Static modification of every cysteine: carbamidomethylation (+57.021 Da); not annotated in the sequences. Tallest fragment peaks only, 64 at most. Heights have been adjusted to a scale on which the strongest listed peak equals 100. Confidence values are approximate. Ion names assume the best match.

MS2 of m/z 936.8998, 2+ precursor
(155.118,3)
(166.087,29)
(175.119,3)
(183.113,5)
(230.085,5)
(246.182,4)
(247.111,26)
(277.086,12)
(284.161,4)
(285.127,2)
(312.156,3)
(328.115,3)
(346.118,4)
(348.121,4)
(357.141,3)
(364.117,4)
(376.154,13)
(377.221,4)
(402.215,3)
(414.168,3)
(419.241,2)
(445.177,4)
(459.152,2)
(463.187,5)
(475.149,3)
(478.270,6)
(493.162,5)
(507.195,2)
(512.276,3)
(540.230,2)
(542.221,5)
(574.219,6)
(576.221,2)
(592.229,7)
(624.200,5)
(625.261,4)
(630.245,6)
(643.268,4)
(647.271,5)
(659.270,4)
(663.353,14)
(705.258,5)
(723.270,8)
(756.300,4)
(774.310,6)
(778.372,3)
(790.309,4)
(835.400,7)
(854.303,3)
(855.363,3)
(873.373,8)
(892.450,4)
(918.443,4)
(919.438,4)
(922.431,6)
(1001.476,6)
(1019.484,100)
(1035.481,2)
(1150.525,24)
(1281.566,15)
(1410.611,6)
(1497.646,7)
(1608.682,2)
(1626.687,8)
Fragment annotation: b2-CH4SO+ 183.113, y2+ 246.182, b2+ 247.111, internal-M(ox)E 277.086, b3-CH4SO+ 312.156, internal-SEM 348.121, internal-PSGD 357.141, internal-M(ox)ES 364.117, b3+ 376.154, y3+ 377.221, b4-H2O+ 445.177, b4+ 463.187, y4+ 478.270, internal-M(ox)ESE 493.162, internal-PSGDGQ 542.221, b5-H2O+ 574.219, b5+ 592.229, b6-CH4SO+ 659.270, y6+ 663.353, b6-H2O+ 705.258, b6+ 723.270, y7+ 778.372, b7-CH4SO+ 790.309, y8+ 835.400, b7+ 854.303, y9+ 922.431, y10-H2O+ 1001.476, y10+ 1019.484, y11+ 1150.525, y12+ 1281.566, y13+ 1410.611, y14+ 1497.646, y15-H2O+ 1608.682, y15+ 1626.687
Sequences that fit: {"VM(ox)ESEMMPSGDGQTMVK": "99%"}
Mods: oxidation on M2; Elemental formula: C74H125N19O29S4; Calculated monoisotopic mass: 1871.7773 Da; Error: +4.1 ppm; Observed mass: 1871.785 Da; Residues whose order the peaks leave open: V1-M2, G12-Q13, V16-K17

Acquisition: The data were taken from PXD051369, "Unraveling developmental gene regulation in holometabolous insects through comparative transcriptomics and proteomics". The sample was obtained from Bombyx mori. Digest: trypsin. Recorded with HCD fragmentation (instrument: Orbitrap Exploris 480).